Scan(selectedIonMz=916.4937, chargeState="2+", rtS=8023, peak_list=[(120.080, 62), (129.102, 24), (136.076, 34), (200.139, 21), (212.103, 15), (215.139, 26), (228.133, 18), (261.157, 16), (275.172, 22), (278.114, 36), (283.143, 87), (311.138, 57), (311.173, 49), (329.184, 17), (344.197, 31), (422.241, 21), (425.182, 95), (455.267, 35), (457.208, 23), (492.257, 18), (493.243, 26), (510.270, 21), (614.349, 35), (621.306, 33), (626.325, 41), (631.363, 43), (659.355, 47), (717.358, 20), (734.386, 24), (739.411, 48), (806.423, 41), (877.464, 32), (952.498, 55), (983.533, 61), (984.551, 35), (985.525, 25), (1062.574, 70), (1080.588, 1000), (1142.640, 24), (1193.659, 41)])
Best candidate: FYNITLPPFLGFFAGK
Match confidence: 0.99
Not ruled out: none found
Calculated monoisotopic mass: 1830.9709 Da | Mass error: +1.1 ppm | Bond coverage: 9 of 15 | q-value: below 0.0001 | Organism: Staphylococcus aureus | Order not fixed by the main ion series: F1-Y2, I4-T5, P8-F9, G11-F12, A14-K16
Assignments: 1080.59 y10; 425.18 b3; 283.14 a2; 120.08 immonium F; 983.53 y9; 311.14 b2; 311.17 int NIT-H2O; 739.41 y7; 659.36 int PPFLGF; 626.33 y6; 1193.66 y11; 278.11 int YN; 455.27 int LPPF; 136.08 immonium Y; 621.31 b5-H2O; 215.14 int IT; 734.39 b6-H2O; 129.10 y1-H2O; 275.17 y3; 200.14 int NI-CO; 422.24 y4; 228.13 int NI; 329.18 int NIT; 261.16 int FL

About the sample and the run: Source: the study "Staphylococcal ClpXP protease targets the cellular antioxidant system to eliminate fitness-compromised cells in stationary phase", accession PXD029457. This sample is of Staphylococcus aureus origin. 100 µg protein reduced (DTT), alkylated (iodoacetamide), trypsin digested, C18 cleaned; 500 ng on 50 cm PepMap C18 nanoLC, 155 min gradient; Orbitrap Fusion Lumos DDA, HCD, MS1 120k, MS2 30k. The peptides come from proteins digested with trypsin. Mass spectrometer: Orbitrap Fusion Lumos.